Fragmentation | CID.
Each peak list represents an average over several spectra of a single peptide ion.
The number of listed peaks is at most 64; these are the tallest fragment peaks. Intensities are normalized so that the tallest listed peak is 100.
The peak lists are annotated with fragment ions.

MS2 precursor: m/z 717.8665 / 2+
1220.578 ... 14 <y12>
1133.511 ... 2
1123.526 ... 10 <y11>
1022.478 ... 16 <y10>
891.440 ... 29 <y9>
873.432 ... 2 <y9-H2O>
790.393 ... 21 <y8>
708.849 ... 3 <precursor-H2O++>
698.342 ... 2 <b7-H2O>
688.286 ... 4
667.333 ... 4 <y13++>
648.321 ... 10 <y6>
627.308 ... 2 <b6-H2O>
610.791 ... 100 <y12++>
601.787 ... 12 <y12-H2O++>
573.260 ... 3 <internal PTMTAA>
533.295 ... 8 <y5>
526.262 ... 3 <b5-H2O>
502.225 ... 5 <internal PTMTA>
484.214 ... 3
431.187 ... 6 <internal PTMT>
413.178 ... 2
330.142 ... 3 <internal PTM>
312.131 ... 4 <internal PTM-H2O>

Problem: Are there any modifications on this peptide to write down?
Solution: No, none.

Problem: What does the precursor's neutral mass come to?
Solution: Using (m/z − 1.00728) × 2, the mass is 1433.718 Da.

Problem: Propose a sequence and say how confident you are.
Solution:
1) TLPTMTAADGTSIR (prob. 99%)

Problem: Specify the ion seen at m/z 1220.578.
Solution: The peak at m/z 1220.578 belongs to y12, i.e. the last 12 residues (PTMTAADGTSIR), charge 1+.

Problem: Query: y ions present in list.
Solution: y5, y6, y8, y9, y10, y11, y12 and y13.

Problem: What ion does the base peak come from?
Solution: m/z 610.791 is due to y12++, that is, the last 12 residues (PTMTAADGTSIR), charge 2+.